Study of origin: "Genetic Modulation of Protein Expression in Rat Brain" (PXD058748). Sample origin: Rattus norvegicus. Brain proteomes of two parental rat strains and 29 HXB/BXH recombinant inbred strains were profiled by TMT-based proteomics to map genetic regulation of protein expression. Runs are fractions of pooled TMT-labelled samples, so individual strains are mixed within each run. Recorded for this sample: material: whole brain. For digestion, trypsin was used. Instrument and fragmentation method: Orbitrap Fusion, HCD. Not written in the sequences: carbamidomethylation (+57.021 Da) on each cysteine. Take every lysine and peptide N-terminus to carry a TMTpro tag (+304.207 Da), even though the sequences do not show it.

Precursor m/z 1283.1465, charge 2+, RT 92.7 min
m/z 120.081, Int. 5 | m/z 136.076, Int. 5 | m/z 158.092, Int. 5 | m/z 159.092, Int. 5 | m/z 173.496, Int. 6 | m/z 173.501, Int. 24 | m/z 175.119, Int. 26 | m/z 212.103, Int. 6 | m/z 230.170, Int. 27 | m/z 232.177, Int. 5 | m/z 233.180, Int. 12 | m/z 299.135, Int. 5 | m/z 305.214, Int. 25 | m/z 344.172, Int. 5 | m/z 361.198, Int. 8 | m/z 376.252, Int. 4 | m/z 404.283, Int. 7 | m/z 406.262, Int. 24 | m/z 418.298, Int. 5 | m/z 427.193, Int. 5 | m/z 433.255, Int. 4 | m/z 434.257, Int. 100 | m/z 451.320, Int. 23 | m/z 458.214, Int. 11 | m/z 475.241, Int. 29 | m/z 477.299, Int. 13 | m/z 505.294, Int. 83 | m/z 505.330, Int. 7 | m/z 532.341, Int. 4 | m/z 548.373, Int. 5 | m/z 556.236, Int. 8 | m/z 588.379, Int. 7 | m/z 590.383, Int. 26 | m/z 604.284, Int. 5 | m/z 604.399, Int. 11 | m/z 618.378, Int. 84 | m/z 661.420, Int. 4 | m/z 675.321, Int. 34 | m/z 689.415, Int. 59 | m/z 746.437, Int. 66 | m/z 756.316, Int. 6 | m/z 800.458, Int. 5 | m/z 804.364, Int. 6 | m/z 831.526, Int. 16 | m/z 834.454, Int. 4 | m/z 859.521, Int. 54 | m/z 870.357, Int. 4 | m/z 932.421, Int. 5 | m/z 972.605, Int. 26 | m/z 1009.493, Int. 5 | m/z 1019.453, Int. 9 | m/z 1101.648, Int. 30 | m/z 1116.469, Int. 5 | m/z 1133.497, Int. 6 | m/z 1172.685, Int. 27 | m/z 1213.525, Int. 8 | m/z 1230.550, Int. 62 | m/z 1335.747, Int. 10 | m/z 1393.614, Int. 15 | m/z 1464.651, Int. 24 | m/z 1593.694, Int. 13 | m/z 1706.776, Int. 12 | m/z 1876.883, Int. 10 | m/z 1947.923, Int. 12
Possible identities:
1) EALAGLLEAYPNSQEAENWR (99%)
PTMs: only the fixed ones | Chemical formula: C107[13C]7H174N28[15N]2O37 | Error: -1.8 ppm | Protein match: Microtubule-actin cross-linking factor 1 (Macf1, D3ZHV2) | Residues: 2462-2481 | Organism: Rattus norvegicus
Peaks accounted for: Y immonium = 136.076; y1-NH3 = 158.092; W immonium = 159.092; y1 = 175.119; internal-PN = 212.103; internal-PNS = 299.135; whole tag = 305.214; y2-NH3 = 344.172; y2 = 361.198; a1 = 406.262; internal-PNSQ = 427.193; b1 = 434.257; y3-NH3 = 458.214; y3 = 475.241; a2 = 477.299; b2 = 505.294; internal-PNSQE = 556.236; a3 = 590.383; y4 = 604.284; b3 = 618.378; a4 = 661.420; y5 = 675.321; b4 = 689.415; b5 = 746.437; y6 = 804.364; a6 = 831.526; b6 = 859.521; y7 = 932.421; b7 = 972.605; y8 = 1019.453; b8 = 1101.648; y9-NH3 = 1116.469; y9 = 1133.497; b9 = 1172.685; y10-NH3 = 1213.525; y10 = 1230.550; b10 = 1335.747; y11 = 1393.614; y12 = 1464.651; y13 = 1593.694; y14 = 1706.776; y16 = 1876.883; y17 = 1947.923